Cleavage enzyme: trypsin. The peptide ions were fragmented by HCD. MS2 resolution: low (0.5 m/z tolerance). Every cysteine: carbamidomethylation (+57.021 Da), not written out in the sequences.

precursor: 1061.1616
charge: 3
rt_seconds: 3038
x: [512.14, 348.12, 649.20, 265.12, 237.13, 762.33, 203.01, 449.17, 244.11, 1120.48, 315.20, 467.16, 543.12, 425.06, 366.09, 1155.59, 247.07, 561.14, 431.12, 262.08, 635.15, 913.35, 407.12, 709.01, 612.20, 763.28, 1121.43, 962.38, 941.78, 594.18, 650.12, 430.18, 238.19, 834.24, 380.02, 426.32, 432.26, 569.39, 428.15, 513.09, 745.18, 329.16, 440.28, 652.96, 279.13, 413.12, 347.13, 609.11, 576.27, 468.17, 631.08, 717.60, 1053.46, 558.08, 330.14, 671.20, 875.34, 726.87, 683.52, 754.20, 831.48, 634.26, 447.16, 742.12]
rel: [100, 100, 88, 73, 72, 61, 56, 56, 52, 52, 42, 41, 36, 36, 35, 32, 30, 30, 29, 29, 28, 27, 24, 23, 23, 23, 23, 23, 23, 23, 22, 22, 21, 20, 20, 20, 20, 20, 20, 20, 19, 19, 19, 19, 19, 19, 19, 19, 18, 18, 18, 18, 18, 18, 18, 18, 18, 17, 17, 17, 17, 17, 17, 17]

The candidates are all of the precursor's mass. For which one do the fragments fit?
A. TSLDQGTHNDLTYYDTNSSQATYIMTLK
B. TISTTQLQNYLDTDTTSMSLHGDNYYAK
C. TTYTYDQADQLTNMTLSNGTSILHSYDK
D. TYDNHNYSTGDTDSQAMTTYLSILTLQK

C

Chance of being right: 0.99
Ions assigned:
203.01 → b2
262.08 → y2
348.12 → b3-18
366.09 → b3
407.12 → y3-18
425.06 → y3
449.17 → b4-18
467.16 → b4
512.14 → y4
513.09 → y4 isotope
594.18 → b10^2 or y16^3
612.20 → b5-18
649.20 → y5
650.12 → y5 isotope
745.18 → b6
762.33 → y6
763.28 → y6 isotope
875.34 → y7
962.38 → y8
1120.48 → y10
1121.43 → y10 isotope